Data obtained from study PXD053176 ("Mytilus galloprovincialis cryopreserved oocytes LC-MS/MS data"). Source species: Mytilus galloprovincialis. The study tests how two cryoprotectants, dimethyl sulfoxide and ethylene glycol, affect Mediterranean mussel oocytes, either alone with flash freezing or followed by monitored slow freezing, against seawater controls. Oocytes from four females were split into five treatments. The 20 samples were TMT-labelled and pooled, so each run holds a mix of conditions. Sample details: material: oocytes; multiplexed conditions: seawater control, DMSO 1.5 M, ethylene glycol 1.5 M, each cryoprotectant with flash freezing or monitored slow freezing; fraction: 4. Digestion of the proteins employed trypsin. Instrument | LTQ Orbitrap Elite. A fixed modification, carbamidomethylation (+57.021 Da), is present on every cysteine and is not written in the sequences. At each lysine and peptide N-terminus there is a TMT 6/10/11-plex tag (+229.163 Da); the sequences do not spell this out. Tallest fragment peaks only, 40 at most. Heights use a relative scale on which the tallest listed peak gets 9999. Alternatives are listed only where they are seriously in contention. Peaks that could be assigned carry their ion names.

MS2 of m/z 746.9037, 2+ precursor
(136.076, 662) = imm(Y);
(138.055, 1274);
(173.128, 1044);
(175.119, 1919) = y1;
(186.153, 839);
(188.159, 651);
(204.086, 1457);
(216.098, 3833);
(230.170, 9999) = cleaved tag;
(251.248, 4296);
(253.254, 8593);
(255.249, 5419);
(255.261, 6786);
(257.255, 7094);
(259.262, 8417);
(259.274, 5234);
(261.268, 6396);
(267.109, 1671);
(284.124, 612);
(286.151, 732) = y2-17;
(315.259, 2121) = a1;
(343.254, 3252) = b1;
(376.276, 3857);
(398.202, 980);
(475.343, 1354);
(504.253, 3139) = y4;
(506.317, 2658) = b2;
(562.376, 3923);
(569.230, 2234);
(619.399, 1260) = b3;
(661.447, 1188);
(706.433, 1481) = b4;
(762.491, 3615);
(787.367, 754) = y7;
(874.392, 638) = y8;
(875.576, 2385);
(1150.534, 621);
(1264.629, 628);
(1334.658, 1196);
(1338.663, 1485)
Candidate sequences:
1) LYLSPADSNQR - 99%
Mods: only the fixed ones; Precursor mass error: +2.9 ppm; Backbone bonds with an ion: 6 of 10; Source protein: Condensin complex subunit 1 (MGAL_10B009763, A0A8B6DIH3); Organism: Mytilus galloprovincialis; Observed mass: 1491.793 Da; Order not shown by the fragments: P5-D7, S8-Q10